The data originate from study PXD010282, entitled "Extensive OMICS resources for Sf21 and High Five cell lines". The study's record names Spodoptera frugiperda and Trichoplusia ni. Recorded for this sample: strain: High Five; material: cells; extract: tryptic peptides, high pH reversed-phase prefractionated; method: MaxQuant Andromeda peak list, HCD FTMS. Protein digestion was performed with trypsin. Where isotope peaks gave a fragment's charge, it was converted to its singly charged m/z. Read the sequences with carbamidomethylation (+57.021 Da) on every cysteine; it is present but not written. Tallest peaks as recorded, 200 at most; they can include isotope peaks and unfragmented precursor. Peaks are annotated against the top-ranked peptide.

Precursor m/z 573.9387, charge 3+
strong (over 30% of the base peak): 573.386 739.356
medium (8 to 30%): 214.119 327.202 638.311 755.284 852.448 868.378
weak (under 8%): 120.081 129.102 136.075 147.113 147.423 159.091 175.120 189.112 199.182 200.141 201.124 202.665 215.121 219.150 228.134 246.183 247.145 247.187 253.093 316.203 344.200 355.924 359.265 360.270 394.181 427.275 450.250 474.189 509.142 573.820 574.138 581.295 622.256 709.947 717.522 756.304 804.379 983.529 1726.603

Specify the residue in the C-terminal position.
Arginine (R).

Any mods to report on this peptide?
Yes, the peptide has oxidation on M3.

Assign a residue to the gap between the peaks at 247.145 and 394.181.
A residue mass of 147.035, that of methionine (M) with oxidation, matches the observed gap of 147.036.

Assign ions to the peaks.
- 739.356: y6
- 638.311: y5
- 852.448: y7
- 755.284: b6
- 868.378: b7
- 120.081: Imm-F
- 581.295: y4
- 219.150: a2
- 394.181: b3
- 228.134: int NL
- 247.145: b2
- 175.120: y1
- 450.250: y3
- 804.379: b7-CH4SO
- 200.141: int NL-CO

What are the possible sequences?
{"VFM[Oxidation]SCNLITGMFQR": "confident"}

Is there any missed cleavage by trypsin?
None.

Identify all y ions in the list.
y1, y3, y4, y5, y6 and y7.

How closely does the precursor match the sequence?
The calculated m/z equals 573.9387; accordingly, the error equals 0.0 ppm.

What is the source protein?
Elongation factor 1-gamma (LOC118267505, A0A9R0EJ91, Spodoptera frugiperda), residues 342 to 355; number of other genes with the same peptide: 2.